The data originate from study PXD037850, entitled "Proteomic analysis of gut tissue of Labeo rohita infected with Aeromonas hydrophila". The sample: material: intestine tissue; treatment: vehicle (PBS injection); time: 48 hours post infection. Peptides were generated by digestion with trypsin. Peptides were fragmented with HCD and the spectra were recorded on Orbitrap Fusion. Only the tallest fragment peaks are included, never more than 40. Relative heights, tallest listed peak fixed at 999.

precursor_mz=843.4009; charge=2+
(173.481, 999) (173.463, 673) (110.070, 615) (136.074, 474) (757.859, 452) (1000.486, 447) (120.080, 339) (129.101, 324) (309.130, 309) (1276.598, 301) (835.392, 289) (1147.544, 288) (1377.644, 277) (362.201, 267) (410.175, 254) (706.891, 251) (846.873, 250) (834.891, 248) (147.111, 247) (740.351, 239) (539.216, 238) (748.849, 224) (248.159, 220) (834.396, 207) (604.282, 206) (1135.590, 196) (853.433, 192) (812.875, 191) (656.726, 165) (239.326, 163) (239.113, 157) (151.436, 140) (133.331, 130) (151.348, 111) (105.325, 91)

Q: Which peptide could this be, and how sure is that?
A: [+43.0058]-QHTEFFLNTYNTK [0.85]

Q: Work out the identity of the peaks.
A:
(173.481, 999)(?) (173.463, 673)(?) (110.070, 615)(Imm-H) (136.074, 474)(Imm-Y) (757.859, 452)(y12++) (1000.486, 447)(?) (120.080, 339)(Imm-F) (129.101, 324)(y1-H2O) (309.130, 309)(b2) (1276.598, 301)(?) (835.392, 289)(?) (1147.544, 288)(?) (1377.644, 277)(y11) (362.201, 267)(y3) (410.175, 254)(b3) (706.891, 251)(?) (846.873, 250)(?) (834.891, 248)(?) (147.111, 247)(y1) (740.351, 239)(y6) (539.216, 238)(b4) (748.849, 224)(y12-H2O++) (248.159, 220)(y2) (834.396, 207)(?) (604.282, 206)(?) (1135.590, 196)(?) (853.433, 192)(y7) (812.875, 191)(?) (656.726, 165)(?) (239.326, 163)(?) (239.113, 157)(internal-HT) (151.436, 140)(?) (133.331, 130)(?) (151.348, 111)(?) (105.325, 91)(?)

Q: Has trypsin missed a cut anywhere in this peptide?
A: None.